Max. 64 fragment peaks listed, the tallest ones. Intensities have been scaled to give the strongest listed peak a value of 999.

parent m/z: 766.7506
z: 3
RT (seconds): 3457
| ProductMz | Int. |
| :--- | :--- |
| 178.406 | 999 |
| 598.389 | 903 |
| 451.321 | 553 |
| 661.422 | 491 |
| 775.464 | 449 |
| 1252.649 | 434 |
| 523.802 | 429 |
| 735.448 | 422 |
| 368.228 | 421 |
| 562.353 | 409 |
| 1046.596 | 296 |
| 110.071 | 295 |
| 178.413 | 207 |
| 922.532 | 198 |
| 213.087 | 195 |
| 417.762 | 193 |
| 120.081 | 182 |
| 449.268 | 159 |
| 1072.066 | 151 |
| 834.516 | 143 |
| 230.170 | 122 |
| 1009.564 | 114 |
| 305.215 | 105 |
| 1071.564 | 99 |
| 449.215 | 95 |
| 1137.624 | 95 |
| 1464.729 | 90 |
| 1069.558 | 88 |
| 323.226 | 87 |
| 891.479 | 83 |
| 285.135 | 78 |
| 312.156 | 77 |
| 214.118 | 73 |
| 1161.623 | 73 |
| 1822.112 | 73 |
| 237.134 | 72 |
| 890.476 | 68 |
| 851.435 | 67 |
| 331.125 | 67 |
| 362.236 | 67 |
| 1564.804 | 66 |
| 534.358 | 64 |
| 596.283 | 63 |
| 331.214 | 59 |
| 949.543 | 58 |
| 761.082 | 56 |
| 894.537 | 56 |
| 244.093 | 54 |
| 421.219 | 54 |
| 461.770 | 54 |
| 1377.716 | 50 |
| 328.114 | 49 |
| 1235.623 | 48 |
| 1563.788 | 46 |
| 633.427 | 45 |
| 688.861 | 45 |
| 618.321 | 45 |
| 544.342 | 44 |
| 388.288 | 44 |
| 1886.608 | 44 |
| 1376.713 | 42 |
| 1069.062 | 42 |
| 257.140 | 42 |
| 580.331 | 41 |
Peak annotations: 110.071 is Imm-H, 120.081 is Imm-F, 213.087 is DP internal, 214.118 is VN internal, 237.134 is VH internal, 244.093 is QD internal, 257.140 is HF-CO internal, 285.135 is HF internal, 305.215 is tag ion, 312.156 is PDV internal, 328.114 is DPD internal, 331.125 is SQD internal, 362.236 is b(1), 368.228 is y(3)²⁺, 417.762 is y(4)²⁺, 449.215 is PDVH internal, 449.268 is b(2), 451.321 is y(1), 523.802 is y(6)²⁺, 534.358 is a(3), 544.342 is b(3)-H2O, 562.353 is b(3), 596.283 is PDVHF internal, 598.389 is y(2), 633.427 is a(4), 661.422 is b(4), 688.861 is y(9)²⁺, 735.448 is y(3), 761.082 is parent-NH3³⁺, 775.464 is b(5), 834.516 is y(4), 894.537 is a(6), 922.532 is b(6), 949.543 is y(5), 1009.564 is b(7), 1046.596 is y(6), 1137.624 is b(8), 1161.623 is y(7), 1235.623 is b(9)-NH3, 1252.649 is b(9), 1376.713 is y(9), 1377.716 is y(9) M+1, 1464.729 is b(11), 1563.788 is b(12), 1564.804 is b(12) M+1
Top hit: [TMTpro]-GSIVNFSQDPDVHFK[TMTpro], probability 0.99
Monoisotopic mass: 2297.2301 Da | Mass error: -0.1 ppm | Explained intensity: 77% | Cleavages seen: 14 of 14 | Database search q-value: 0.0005 | Protein match: Clathrin heavy chain 1 (CLTC, Q00610) | Location: 716-730 | Taxon: Homo sapiens | Precursor neutral mass: 2297.230 Da | Peptide ends: one end was not made by the enzyme

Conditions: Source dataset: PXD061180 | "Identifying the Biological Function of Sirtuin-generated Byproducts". Species sampled: Homo sapiens. The study asks whether O-acetyl-ADP-ribose, a byproduct of sirtuin deacetylation, and related metabolites bind proteins. HCT116 cell lysates were treated with water or each metabolite, heated over a temperature gradient, and the soluble proteome was quantified in one TMTpro multiplex using a proteome integral solubility (PISA) assay. The runs are basic reversed-phase fractions of that single multiplex. The sample: strain: HCT116; material: cell lysate; extract: soluble fraction after 48-58 °C heat gradient; multiplexed treatments: water control, O-acetyl-ADP-ribose, ADP-ribose, nicotinamide, NAD, AMP (1 mM each). Digestion was done with trypsin. Spectra were acquired by HCD fragmentation; the instrument was Orbitrap Fusion Lumos.